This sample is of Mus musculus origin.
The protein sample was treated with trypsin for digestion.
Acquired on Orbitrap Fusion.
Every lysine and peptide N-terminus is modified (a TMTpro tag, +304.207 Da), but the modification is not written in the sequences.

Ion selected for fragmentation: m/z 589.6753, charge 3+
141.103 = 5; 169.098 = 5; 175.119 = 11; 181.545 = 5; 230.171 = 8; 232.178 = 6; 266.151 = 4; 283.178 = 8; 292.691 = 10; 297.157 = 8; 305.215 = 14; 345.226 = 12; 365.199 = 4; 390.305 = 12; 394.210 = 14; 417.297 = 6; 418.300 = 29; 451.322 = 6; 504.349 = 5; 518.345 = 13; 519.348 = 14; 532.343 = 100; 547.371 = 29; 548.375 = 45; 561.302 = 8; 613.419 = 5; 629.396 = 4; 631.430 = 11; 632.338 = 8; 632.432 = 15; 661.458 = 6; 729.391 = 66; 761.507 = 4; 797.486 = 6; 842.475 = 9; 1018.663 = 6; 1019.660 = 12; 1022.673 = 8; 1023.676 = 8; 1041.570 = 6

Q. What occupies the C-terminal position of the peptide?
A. R = arginine.

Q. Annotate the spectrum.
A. 175.119 y1+, 345.226 y3+, 561.302 y5+, 632.338 y6+, 729.391 y7+, 365.199 y7++, 842.475 y8+, 1041.570 y10+, 418.300 b1+, 532.343 b2+, 629.396 b3+, 797.486 b5+, 390.305 a1+, 504.349 a2+, 141.103 PA-CO internal, 169.098 PA internal, 266.151 PPA internal, 297.157 PAQ internal, 394.210 PPAQ internal, 305.215 whole tag

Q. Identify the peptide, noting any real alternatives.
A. LNPPAQLPASEGLR
Estimated confidence: 99%

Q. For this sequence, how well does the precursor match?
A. Calculation gives m/z 589.6743, hence an error of +1.7 ppm.

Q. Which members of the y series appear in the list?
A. y1, y3, y5, y6, y7, y8 and y10.